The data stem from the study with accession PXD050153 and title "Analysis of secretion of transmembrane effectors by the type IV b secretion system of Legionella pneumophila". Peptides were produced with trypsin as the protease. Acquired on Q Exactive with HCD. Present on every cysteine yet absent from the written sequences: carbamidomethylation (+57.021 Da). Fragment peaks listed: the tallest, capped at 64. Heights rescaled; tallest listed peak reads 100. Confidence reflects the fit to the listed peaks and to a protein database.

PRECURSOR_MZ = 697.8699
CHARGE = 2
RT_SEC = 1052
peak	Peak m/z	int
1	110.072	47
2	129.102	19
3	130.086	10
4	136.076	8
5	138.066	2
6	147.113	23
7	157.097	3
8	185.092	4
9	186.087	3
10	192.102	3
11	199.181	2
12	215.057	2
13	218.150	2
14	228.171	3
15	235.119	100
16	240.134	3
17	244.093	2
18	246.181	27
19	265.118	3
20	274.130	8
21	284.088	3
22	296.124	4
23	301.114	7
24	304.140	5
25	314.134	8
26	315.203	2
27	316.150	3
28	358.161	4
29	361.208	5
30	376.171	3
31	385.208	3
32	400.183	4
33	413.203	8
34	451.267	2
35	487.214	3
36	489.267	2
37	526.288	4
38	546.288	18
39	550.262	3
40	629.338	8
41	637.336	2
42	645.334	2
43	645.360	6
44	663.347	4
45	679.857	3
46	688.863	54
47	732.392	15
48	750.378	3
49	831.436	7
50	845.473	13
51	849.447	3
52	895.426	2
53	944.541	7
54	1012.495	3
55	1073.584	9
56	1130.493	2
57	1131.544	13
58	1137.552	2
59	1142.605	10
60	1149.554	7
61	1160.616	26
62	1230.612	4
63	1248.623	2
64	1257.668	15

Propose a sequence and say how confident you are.
HPSEVLSVGQDVK, probability 99%

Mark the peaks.
110.072 [immonium H]; 129.102 [y1-H2O]; 130.086 [y1-NH3]; 147.113 [y1]; 157.097 [int. VG]; 185.092 [int. PS]; 186.087 [int. GQ]; 228.171 [y2-H2O]; 235.119 [b2]; 244.093 [int. QD]; 246.181 [y2]; 296.124 [int. PSE-H2O]; 301.114 [int. GQD]; 304.140 [b3-H2O]; 314.134 [int. PSE]; 316.150 [int. SEV]; 361.208 [y3]; 400.183 [int. VGQD]; 413.203 [int. PSEV]; 489.267 [y4]; 526.288 [int. PSEVL]; 546.288 [y5]; 550.262 [b5]; 629.338 [y12^2]; 645.334 [b6-H2O]; 645.360 [y6]; 663.347 [b6]; 688.863 [p-H2O^2]; 732.392 [y7]; 750.378 [b7]; 831.436 [b8-H2O]; 845.473 [y8]; 849.447 [b8]; 944.541 [y9]; 1073.584 [y10]; 1131.544 [b11-H2O]; 1142.605 [y11-H2O]; 1149.554 [b11]; 1160.616 [y11]; 1230.612 [b12-H2O]; 1248.623 [b12]; 1257.668 [y12]

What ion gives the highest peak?
Peak m/z 235.119 -> b2: the first 2 residues (HP), charge 1+.

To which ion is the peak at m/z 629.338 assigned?
The m/z 629.338 peak is y12^2, meaning the last 12 residues (PSEVLSVGQDVK), charge 2+.

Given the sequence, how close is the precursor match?
The calculated m/z equals 697.8673; accordingly, the error equals +3.7 ppm.

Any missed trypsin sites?
None.